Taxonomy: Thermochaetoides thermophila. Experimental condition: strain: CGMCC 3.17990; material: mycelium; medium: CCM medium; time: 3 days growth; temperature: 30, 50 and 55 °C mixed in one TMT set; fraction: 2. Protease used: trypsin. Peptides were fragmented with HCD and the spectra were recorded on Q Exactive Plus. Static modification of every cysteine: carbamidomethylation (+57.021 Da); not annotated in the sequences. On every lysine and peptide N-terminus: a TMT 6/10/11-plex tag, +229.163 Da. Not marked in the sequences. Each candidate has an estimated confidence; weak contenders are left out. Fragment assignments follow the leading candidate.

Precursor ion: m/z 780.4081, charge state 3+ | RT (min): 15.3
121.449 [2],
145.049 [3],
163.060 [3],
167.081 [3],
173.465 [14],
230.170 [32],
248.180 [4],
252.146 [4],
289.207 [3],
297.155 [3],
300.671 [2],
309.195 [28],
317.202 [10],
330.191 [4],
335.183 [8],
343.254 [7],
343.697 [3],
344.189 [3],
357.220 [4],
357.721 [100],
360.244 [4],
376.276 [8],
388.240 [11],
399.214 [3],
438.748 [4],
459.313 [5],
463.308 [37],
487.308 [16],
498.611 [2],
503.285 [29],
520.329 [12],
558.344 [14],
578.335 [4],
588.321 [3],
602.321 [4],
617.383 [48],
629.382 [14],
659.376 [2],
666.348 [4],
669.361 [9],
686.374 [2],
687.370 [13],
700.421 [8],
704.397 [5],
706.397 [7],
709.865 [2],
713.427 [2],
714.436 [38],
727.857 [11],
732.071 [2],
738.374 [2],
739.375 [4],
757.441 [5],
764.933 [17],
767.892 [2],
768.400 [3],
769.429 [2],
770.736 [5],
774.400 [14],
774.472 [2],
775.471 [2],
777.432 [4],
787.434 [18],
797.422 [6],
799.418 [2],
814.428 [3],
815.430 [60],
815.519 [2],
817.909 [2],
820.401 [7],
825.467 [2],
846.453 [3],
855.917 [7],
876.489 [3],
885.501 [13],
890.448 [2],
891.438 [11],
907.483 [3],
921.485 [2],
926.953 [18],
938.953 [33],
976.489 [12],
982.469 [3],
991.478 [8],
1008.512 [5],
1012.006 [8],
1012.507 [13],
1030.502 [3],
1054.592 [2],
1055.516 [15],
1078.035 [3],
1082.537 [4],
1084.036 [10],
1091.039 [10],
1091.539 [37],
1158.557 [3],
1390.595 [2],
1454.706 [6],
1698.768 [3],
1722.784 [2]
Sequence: no confident match
Observed mass: 2338.202 Da